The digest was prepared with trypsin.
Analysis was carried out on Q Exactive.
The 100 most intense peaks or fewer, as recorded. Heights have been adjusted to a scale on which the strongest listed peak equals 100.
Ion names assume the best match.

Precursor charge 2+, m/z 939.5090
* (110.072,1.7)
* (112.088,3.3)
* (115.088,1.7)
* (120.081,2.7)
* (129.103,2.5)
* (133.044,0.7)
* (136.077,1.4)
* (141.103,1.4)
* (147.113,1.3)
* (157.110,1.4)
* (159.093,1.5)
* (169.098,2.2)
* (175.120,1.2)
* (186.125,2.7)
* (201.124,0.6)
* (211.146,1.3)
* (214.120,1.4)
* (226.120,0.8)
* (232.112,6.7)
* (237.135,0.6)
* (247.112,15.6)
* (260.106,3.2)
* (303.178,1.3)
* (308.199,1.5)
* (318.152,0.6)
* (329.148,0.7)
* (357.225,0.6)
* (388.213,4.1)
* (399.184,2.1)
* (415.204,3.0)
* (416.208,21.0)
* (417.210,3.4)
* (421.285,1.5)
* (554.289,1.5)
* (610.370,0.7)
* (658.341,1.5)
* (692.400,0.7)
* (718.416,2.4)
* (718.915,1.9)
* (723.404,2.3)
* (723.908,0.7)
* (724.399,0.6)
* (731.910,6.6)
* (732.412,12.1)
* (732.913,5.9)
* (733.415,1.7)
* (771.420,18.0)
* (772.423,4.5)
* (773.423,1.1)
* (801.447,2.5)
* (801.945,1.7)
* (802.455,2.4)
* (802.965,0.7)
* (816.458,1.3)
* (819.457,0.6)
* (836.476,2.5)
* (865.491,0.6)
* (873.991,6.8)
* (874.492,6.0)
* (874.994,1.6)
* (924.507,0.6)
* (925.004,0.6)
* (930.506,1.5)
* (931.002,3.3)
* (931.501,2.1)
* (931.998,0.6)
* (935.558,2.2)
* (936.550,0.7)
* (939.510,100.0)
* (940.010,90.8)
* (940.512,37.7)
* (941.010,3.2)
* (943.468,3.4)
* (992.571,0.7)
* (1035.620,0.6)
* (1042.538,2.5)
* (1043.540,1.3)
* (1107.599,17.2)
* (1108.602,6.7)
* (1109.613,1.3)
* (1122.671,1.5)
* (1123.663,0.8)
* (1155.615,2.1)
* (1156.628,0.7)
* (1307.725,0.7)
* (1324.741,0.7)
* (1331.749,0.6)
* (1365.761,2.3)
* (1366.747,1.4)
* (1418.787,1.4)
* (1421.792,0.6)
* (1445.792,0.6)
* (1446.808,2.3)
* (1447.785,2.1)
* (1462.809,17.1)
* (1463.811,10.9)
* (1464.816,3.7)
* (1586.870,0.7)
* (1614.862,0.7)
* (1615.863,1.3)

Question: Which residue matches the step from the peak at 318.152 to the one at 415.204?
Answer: Peak-to-peak difference 97.052; matches proline (P), residue mass 97.053.

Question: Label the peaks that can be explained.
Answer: 247.112: y(2); 318.152: y(3); 415.204: y(4); 658.341: y(6); 771.420: y(7); 943.468: y(9); 1042.538: y(10); 1155.615: y(11); 1365.761: y(13); 1462.809: y(14); 731.910: y(14)^2; 260.106: b(2); 416.208: b(3); 723.404: b(6); 836.476: b(7); 935.558: b(8); 992.571: b(9); 1107.599: b(10); 1307.725: b(12); 732.412: b(13)^2; 816.458: b(15)^2; 801.447: y(15)-17^2; 399.184: b(3)-17; 819.457: b(7)-17; 1445.792: b(13)-18; 1446.808: b(13)-17; 1614.862: b(15)-17; 133.044: a(1); 232.112: a(2); 388.213: a(3); 930.506: precursor-18^2; 931.002: precursor-17^2; 939.510: precursor^2; 141.103: internal PA-28; 169.098: internal PA; 201.124: internal IS; 211.146: internal PI; 308.199: internal PPI; 357.225: internal ISR; 421.285: internal PPII; 112.088: imm R-17; 417.210: b(3) iso1; 732.913: b(13)^2 iso1; 733.415: b(13)^2 iso2; 772.423: y(7) iso1; 773.423: y(7) iso2; 801.945: y(15)-17^2 iso1; 931.501: precursor-17^2 iso1; 931.998: precursor-17^2 iso2; 940.010: precursor^2 iso1; 940.512: precursor^2 iso2; 941.010: precursor^2 iso3; 1043.540: y(10) iso1; 1108.602: b(10) iso1; 1109.613: b(10) iso2; 1156.628: y(11) iso1; 1463.811: y(14) iso1; 1464.816: y(14) iso2; 1615.863: b(15)-17 iso1

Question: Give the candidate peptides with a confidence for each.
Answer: {"C[Carbamidomethyl]VRPPIIVGDISRPAPM": 0.99}

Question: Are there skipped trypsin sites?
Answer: None were missed.